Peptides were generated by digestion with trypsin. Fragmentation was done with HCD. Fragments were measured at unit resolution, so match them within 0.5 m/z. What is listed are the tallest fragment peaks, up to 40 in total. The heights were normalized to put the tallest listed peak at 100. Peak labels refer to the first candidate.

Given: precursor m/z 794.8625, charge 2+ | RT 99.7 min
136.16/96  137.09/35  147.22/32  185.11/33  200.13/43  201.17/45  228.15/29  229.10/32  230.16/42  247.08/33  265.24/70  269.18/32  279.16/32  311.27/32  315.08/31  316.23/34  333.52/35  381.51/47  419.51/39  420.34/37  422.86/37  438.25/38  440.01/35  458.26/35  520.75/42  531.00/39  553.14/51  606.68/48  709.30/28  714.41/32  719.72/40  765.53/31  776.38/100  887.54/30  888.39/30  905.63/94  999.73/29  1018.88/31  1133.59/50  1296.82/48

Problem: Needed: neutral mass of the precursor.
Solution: That works out to 1587.710 Da: (m/z − 1.00728) × 2.

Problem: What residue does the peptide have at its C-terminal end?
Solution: Residue: lysine (K).

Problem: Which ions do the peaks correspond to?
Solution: y1 +K (147.22), y3 +DA (333.52), y5 +WS (606.68), y6 +L (719.72), y7 +G (776.38), y8 +E (905.63), y9 +L (1018.88), y10 +D (1133.59), y11 +Y (1296.82), y8-H2O (887.54), b3-H2O (438.25), a2 (265.24), immonium Y (136.16)

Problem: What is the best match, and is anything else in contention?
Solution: EYYDLEGLWSDAK
Confidence in the match: very high, 99%

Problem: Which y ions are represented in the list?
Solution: y1, y3, y5, y6, y7, y8, y9, y10 and y11.

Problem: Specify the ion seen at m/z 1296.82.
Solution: The identity of the m/z 1296.82 peak is y11: the last 11 residues (YDLEGLWSDAK), charge 1+.